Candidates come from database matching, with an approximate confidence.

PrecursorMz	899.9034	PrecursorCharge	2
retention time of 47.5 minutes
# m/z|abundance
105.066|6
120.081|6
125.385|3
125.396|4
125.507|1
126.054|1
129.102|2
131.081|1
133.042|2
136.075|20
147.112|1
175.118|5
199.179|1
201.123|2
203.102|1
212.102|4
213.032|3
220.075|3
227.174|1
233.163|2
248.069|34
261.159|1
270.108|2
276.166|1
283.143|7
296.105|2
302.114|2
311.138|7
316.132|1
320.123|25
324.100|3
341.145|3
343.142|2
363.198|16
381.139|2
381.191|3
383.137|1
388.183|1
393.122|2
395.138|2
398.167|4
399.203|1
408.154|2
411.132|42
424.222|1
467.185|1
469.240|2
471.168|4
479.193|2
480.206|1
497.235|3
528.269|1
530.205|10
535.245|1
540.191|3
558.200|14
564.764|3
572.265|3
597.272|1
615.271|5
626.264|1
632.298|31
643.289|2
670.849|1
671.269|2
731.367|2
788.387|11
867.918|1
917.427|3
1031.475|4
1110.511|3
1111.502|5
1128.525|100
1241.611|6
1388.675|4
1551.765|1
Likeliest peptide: SC[Carbamidomethyl]YFIPNEGVPGDSTR
Conf.: 0.99
Modifications: carbamidomethylation on C2; Elemental formula: C77H115N21O27S; Calculated monoisotopic mass: 1797.7992 Da; Precursor mass error: -3.9 ppm; Bond coverage: 13 of 15; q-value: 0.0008; Species: Homo sapiens; Precursor neutral mass: 1797.792 Da
Assigned peaks: 1128.525 is y(11), 411.132 is b(3), 248.069 is b(2), 632.298 is y(6), 136.075 is Y immonium, 363.198 is y(3), 558.200 is b(4), 788.387 is y(8), 530.205 is a(4), 311.138 is int(YF), 283.143 is int(YF-28), 1241.611 is y(12), 120.081 is F immonium, 175.118 is y(1), 615.271 is y(6)-17, 1111.502 is y(11)-17, 1031.475 is y(10), 398.167 is int(PNEG), 1388.675 is y(13), 471.168 is int(C[Carbamidomethyl]YF), 212.102 is int(PN), 341.145 is int(PNE), 917.427 is y(9), 497.235 is int(PNEGV), 220.075 is a(2), 324.100 is int(C[Carbamidomethyl]Y), 564.764 is y(11)(2+), 1110.511 is y(11)-18, 540.191 is b(4)-18, 393.122 is b(3)-18, 296.105 is int(C[Carbamidomethyl]Y-28), 133.042 is C(cam) immonium, 731.367 is y(7), 270.108 is int(PGD), 233.163 is int(FI-28), 535.245 is y(5), 424.222 is int(YFI), 261.159 is int(FI), 276.166 is y(2), 383.137 is a(3)

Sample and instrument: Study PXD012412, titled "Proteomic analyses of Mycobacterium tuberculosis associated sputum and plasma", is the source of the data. Species listed for the study: Mycobacterium tuberculosis and Homo sapiens. Sample conditions: extract: FASP tryptic digest. Enzyme used for proteolysis: trypsin. MS/MS on Q Exactive, fragmentation by HCD.